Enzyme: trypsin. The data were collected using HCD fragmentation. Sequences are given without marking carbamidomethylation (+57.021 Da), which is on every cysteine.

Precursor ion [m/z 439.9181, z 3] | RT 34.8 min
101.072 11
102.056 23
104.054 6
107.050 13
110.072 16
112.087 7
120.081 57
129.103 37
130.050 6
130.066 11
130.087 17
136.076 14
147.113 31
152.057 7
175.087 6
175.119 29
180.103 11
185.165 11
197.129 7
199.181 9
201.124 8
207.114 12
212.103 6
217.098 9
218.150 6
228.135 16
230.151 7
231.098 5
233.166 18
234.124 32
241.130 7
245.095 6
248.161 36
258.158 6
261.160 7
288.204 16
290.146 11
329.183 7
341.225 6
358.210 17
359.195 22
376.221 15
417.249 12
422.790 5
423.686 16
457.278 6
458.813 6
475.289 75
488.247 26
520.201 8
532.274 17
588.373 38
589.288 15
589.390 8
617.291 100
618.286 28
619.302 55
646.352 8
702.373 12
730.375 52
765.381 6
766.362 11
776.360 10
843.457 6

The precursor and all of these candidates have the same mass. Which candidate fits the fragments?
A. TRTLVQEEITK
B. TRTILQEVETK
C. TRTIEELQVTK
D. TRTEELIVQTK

Choice D, TRTEELIVQTK.

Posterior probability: 0.99
Peak labels: 617.291 -> b5+, 475.289 -> y4+, 730.375 -> b6+, 588.373 -> y5+, 129.103 -> y1-H2O+, 248.161 -> y2+, 147.113 -> y1+, 488.247 -> b4+, 102.056 -> E immonium, 359.195 -> y3-NH3+, 130.087 -> y1-NH3+, 358.210 -> y3-H2O+, 228.135 -> int. VQ, 376.221 -> y3+, 101.072 -> Q immonium, 112.087 -> R-NH3 immonium, 230.151 -> y2-H2O+, 329.183 -> int. VQT, 241.130 -> b2-NH3+, 258.158 -> b2+, 843.457 -> b7+, 457.278 -> y4-H2O+, 231.098 -> int. TE